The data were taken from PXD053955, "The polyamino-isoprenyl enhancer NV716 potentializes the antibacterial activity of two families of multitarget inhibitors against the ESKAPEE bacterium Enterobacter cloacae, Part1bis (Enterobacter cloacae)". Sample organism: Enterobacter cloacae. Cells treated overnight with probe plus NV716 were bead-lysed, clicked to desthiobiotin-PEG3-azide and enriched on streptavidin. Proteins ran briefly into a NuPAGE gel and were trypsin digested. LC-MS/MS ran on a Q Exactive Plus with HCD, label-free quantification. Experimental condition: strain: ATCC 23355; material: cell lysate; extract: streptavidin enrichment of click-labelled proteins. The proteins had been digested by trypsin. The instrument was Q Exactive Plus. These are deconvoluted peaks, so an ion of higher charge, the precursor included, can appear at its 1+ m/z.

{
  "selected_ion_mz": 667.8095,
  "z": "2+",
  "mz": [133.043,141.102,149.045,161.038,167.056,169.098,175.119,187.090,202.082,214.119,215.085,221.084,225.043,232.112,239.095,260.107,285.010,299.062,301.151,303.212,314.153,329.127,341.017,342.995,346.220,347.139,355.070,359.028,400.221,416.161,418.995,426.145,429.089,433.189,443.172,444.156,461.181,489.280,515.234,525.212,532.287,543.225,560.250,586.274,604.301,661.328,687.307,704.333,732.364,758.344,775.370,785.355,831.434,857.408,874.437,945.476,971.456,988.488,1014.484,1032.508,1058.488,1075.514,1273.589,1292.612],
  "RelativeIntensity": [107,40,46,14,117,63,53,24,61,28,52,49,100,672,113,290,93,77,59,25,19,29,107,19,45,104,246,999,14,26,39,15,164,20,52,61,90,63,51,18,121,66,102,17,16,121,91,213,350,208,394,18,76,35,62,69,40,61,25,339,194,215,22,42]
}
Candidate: C(cam)VSNVAGDGEK(carb)R, likely
Observed mass: 1333.604 Da
Ions assigned:
ion	m/z
y1	175.119
y2	346.220
y4	532.287
y6	704.333
y7	775.370
y8	874.437
y9	988.488
y10	1075.514
b2	260.107
b3	347.139
b4	461.181
b5	560.250
y6-NH3	687.307
y7-NH3	758.344
y8-NH3	857.408
y9-NH3	971.456
y10-NH3	1058.488
b3-H2O	329.127
b4-H2O	443.172
b4-NH3	444.156
b5-NH3	543.225
a1	133.043
a2	232.112
a4	433.189
int(SN)	202.082
int(NV)	214.119
int(EK(carb))	301.151
int(VSNV)	400.221